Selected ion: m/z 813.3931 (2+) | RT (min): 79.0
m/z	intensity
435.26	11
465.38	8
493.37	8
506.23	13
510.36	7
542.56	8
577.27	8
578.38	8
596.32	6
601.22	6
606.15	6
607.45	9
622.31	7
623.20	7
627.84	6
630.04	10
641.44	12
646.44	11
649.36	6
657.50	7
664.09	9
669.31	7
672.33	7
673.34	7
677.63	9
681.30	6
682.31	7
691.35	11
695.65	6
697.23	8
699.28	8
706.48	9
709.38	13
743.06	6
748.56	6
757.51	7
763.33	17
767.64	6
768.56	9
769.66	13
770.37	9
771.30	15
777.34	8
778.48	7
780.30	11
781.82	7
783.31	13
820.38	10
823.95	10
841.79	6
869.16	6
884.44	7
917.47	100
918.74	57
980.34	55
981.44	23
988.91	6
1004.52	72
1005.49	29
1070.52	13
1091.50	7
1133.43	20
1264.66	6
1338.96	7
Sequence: LTDYESPGGEAAFLR
Reliability: secure
Mods: none
Elemental formula: C72H108N18O25
Calculated mass: 1624.7733 Da
Mass error: -1.0 ppm
Share of listed intensity explained: 39%
Backbone bonds with an ion: 8 of 14
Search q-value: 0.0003
Order not fixed by the main ion series: L1-Y4, G9-E10, F13-R15
Assigned peaks: 435.26 = y3, 506.23 = y4, 577.27 = y5, 763.33 = y7, 820.38 = y8, 917.47 = y9, 1004.52 = y10, 1133.43 = y11, 622.31 = b5, 709.38 = b6, 691.35 = b6-H2O, 681.30 = a6, 706.48 = y6 or y13++, 1005.49 = y10 isotope

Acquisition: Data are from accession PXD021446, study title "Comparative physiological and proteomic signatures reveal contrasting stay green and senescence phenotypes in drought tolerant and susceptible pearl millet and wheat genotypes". Species listed for the study: Triticum aestivum and [Pennisetum] glaucum subsp. monodii. Conditions of this sample: extract: total protein, SDS-PAGE pre-fractionated, in-gel tryptic digest. Digest: trypsin. Instrument and fragmentation method: LTQ Orbitrap Elite, CID. Fragment tolerance: 0.5 m/z.